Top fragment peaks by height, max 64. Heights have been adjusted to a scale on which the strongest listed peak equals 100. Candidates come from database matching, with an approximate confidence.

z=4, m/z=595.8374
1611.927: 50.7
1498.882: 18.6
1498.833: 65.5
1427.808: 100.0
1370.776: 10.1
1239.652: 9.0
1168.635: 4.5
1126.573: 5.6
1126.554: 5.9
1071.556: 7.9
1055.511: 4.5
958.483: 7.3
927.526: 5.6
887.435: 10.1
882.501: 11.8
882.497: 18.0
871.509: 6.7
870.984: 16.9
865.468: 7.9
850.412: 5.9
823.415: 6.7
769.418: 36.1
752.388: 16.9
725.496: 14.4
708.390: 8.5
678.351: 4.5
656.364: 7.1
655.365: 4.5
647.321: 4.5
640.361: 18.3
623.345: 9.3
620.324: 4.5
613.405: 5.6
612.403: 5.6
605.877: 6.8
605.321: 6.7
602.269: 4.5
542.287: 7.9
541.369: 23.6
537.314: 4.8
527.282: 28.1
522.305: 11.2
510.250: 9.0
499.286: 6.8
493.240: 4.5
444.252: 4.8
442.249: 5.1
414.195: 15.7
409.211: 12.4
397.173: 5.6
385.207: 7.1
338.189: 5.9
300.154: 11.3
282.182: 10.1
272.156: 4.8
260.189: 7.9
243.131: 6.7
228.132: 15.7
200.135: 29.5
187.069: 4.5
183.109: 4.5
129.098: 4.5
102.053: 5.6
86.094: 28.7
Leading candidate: NIGEILELAGC(cam)DRLTIAPALLK (99%)
Modified residues: carbamidomethylation on C11 | Molecular formula: C105H182N28O32S | Monoisotopic mass: 2379.3196 Da | Error: +0.4 ppm | Bonds covered: 12 of 21 | Protein's organism: Escherichia coli | Stretches of unproven order: N1-I2, G3-E4, D12-T15, P18-K22
What each peak is: y13 (1427.808); y14 (1498.833); y15 (1611.927); b7 (769.418); a2 (200.135); L/I immonium (86.094); b5 (527.282); y5 (541.369); b6 (640.361); b8 (882.497); b7-NH3 (752.388); y16(2+) (870.984); b2 (228.132); b4 (414.195); y7 (725.496); internal IGE (300.154); y12 (1370.776); internal IAP (282.182); b6-NH3 (623.345); b5-NH3 (510.250); b8-NH3 (865.468); a5 (499.286); y11(2+) (605.877); internal EI (243.131); E immonium (102.053); b4-NH3 (397.173); y6 (612.403); y17(2+) (927.526); internal GE (187.069)

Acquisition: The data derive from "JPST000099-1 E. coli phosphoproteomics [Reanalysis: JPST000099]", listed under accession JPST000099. Sample organism: Escherichia coli. The sample: extract: phosphopeptide enrichment. The protease used was trypsin. The instrument in this experiment was TripleTOF 5600.